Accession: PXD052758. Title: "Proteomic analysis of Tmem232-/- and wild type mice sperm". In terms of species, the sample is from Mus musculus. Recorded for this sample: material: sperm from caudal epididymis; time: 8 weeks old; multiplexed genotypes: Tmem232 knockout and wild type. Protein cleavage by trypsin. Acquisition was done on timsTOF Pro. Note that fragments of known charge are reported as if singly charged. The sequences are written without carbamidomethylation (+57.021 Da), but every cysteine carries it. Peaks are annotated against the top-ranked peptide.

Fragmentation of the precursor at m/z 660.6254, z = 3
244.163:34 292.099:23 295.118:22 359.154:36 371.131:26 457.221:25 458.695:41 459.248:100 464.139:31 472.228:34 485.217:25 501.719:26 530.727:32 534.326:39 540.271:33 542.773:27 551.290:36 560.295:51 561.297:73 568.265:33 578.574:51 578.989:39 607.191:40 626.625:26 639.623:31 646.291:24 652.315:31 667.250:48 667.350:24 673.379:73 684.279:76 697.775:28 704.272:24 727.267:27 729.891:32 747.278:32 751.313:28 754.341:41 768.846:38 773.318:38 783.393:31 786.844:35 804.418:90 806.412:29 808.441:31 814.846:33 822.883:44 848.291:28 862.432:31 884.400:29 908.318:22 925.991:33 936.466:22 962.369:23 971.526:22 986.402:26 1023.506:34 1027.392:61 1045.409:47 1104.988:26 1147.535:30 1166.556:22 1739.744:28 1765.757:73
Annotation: 459.248 y3 +FHR | 560.295 y4 +T | 673.379 y5 +L | 804.418 y6 +M | 684.279 b6 | 1045.409 b9 +MET | 1147.535 y9-H2O | 667.250 b6-NH3 | 1027.392 b9-H2O
Best candidate: SQMEHAMETMMLTFHR - high, 90%
Mods: none | Elemental formula: C82H130N24O25S4 | Cleavages seen: 6 of 15 | Protein match: Protein S100-A10 (S100a10, P08207) | Residues: 3-18 | Precursor neutral mass: 1978.854 Da | Peptide ends: one end was not made by the enzyme | Order not fixed by the main ion series: S1-A6, M7-T9, F14-R16